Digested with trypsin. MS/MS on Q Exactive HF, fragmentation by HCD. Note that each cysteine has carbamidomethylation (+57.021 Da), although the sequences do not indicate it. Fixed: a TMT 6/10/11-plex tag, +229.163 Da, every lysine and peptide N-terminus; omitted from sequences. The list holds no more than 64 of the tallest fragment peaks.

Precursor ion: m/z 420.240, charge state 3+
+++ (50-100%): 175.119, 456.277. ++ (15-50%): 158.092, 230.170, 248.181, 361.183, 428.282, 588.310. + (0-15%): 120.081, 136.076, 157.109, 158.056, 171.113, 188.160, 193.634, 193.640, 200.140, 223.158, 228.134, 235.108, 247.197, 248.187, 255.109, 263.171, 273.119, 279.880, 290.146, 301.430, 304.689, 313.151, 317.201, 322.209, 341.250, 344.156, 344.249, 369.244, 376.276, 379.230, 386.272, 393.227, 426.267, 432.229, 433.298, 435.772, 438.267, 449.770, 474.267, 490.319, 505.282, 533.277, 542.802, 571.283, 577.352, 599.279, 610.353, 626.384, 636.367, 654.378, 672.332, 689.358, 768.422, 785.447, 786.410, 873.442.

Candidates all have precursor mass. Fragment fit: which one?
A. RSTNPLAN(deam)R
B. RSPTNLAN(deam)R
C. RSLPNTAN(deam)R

B fits best. How many b and y ions match? 12 for A, 14 for B and 9 for C.

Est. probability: 99%
What each peak is:
175.119 → y1
456.277 → b2-NH3
361.183 → y3
158.092 → y1-NH3
588.310 → y5
230.170 → cleaved tag
393.227 → b5++
474.267 → y4
273.119 → y2-NH3
571.283 → y5-NH3
290.146 → y2
193.640 → b1++
344.156 → y3-NH3
689.358 → y6
786.410 → y7
768.422 → b5-NH3
785.447 → b5
654.378 → b4-NH3
200.140 → internal NL-CO
873.442 → y8
228.134 → internal NL
313.151 → internal PTN
449.770 → b6++
157.109 → y1-H2O
386.272 → b1
672.332 → y6-NH3
542.802 → b8++